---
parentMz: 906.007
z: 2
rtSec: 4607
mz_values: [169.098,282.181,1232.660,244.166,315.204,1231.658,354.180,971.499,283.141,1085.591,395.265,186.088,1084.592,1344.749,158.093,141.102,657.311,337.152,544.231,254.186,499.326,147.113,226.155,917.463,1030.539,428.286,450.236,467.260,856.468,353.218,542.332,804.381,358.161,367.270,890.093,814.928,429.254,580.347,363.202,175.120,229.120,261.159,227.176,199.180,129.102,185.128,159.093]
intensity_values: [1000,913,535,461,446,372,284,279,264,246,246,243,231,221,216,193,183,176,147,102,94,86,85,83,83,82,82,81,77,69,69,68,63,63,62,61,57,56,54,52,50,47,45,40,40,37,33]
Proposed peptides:
  NAPAIIFIDELDAIAPK 99%
Mods: none | Formula: C84H135N19O25 | Monoisotopic mass: 1809.9877 Da | Intensity explained: 88% | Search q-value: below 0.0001 | Protein: Transitional endoplasmic reticulum ATPase (Vcp, Q01853) | Measured neutral mass: 1809.999 Da
Assignments:
129.102	y1-18
141.102	int(AP-28)
147.113	y1
158.093	a2
169.098	int(AP)
185.128	int(AI)
186.088	b2
199.180	int(II-28)
226.155	y2-18
227.176	int(II)
229.120	int(ID)
244.166	y2
261.159	int(IF)
282.181	int(PAI)
283.141	b3
315.204	y3
337.152	b4-17
353.218	int(APAI)
354.180	b4
358.161	int(IDE)
395.265	int(PAII)
428.286	y4
450.236	b5-17
467.260	b5
499.326	y5
542.332	int(PAIIF)
580.347	b6
856.468	y8
971.499	y9
1084.592	y10
1085.591	y10 M+1
1231.658	y11
1232.660	y11 M+1
1344.749	y12

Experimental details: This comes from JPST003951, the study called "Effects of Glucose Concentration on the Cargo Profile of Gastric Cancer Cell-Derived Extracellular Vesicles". Sample from Mus musculus. Recorded for this sample: strain: GAN-KP gastric cancer cells; material: extracellular vesicles from conditioned medium. Digestion protease: trypsin. Measured on Q Exactive.